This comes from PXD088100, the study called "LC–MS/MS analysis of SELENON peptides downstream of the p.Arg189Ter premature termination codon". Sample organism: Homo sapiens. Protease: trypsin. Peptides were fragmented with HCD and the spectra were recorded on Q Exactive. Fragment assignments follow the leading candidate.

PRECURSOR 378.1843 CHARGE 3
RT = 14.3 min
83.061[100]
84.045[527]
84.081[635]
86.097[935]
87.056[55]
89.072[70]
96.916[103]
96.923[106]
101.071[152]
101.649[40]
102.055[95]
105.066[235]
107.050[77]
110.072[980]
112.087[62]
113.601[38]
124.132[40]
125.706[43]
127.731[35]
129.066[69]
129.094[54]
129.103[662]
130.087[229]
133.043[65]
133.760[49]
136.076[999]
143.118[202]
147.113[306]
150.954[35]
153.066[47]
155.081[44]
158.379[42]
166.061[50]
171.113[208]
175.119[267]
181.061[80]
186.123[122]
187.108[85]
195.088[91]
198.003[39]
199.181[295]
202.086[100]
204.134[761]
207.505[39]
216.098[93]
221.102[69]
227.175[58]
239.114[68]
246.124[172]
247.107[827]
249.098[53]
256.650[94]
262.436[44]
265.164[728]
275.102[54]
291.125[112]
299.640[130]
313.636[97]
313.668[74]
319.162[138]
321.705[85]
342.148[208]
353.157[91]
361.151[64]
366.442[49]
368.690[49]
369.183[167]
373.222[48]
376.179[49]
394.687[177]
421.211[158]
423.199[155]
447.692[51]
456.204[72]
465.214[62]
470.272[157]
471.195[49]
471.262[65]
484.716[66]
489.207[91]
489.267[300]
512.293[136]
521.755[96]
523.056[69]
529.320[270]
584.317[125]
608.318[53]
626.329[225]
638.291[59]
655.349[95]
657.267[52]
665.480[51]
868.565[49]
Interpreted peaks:
136.076,imm(Y)
110.072,imm(H)
86.097,imm(L/I)
204.134,y2
129.103,y1-18
84.081,imm(K-17)
84.045,imm(Q-17)
147.113,y1
489.267,y5
130.087,y1-17
626.329,y6
342.148,b6-18^2
171.113,GL internal
143.118,GL-28 internal
369.183,y7-17^2
421.211,y8^2
423.199,HGLD internal
101.071,a1
319.162,y3
186.123,y2-18
313.636,b5-18^2
216.098,SQ internal
489.207,b4-18
195.088,HG internal
353.157,SQH internal
187.108,y2-17
313.668,y6^2
456.204,b8-18^2
484.716,b9-18^2
471.262,y5-18
361.151,b3-18
465.214,b8^2
275.102,b2-17
608.318,y6-18
368.690,y7-18^2
Likeliest peptide: QYSQHGLDGK
Assignment confidence: high, 99%
Elemental formula: C48H73N15O17
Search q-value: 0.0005
Precursor neutral mass: 1131.531 Da
Stretches of unproven order: Q1-Y2, S3-Q4, G6-L7